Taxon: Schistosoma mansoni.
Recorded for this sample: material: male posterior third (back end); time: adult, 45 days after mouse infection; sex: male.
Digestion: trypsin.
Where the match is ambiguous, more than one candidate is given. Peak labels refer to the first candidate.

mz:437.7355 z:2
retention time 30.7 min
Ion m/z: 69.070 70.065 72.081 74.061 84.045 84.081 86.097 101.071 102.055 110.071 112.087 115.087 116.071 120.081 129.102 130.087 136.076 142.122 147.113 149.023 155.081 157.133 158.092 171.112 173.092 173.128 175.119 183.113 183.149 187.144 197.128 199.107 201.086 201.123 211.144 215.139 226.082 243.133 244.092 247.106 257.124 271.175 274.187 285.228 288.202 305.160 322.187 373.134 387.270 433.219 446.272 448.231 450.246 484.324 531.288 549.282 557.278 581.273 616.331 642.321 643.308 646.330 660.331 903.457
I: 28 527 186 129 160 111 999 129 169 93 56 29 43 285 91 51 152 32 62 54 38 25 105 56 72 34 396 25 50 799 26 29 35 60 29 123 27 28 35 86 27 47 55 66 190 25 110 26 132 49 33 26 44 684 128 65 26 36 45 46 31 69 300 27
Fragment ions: y1 +R at 175.119 | y2 +L at 288.202 | y4 +NE at 531.288 | y5 +E at 660.331 | b2 +TL at 215.139 | y1-NH3 at 158.092 | y2-NH3 at 271.175 | y5-H2O at 642.321 | y5-NH3 at 643.308 | b2-H2O at 197.128 | a1 at 74.061 | a2 at 187.144 | internal EN-H2O at 226.082 | internal LE at 243.133 | internal EN at 244.092 | internal ENE at 373.134 | immonium E-H2O at 84.045 | immonium L/I at 86.097 | immonium E at 102.055 | immonium R-NH3 at 112.087
Matches:
#1 TLENELR, 70%
#2 TLENEIR, 25%
Neutral mass: 873.456 Da